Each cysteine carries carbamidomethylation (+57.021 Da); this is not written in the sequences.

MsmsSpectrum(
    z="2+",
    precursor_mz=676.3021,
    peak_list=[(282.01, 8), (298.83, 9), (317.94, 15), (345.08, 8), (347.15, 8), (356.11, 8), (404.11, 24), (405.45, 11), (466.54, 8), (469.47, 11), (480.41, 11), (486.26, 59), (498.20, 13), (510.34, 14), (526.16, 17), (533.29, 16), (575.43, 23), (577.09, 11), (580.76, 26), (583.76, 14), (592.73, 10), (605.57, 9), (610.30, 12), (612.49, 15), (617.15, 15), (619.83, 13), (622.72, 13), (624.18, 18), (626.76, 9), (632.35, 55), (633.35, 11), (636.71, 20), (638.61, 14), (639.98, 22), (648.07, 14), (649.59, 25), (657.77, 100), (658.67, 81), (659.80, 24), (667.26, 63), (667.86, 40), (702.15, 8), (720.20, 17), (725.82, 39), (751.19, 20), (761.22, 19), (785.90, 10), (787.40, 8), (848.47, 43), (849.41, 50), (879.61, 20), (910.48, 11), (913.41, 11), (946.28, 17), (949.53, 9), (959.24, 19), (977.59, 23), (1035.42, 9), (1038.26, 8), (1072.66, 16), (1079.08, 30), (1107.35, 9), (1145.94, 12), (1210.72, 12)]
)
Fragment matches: 667.26 [p-18^2], 486.26 [b(5)-18], 632.35 [y(6)], 848.47 [y(8)], 404.11 [y(4)], 575.43 [y(11)^2], 977.59 [y(9)], 761.22 [y(7)], 720.20 [b(7)], 533.29 [y(5)], 633.35 [y(6) iso1], 1035.42 [b(10)], 702.15 [b(7)-18], 347.15 [a(4)]
What it could be:
* SDATESEVESAAR	secure, 99%
Mass error: -0.2 ppm
Explained intensity: 29%
Bond coverage: 8 of 12
Protein: Uncharacterized protein (KP509_14G054100, A0A8T2T7Z6)
Taxon: Ceratopteris richardii
Observed mass: 1350.590 Da
Order not fixed by the main ion series: S1-D2, A3-T4, A11-R13

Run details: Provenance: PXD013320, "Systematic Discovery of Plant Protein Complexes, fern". Sample species: Ceratopteris richardii. The digestion used trypsin. Mass spectrometer: Orbitrap Fusion. MS2 resolution: low (0.5 m/z tolerance).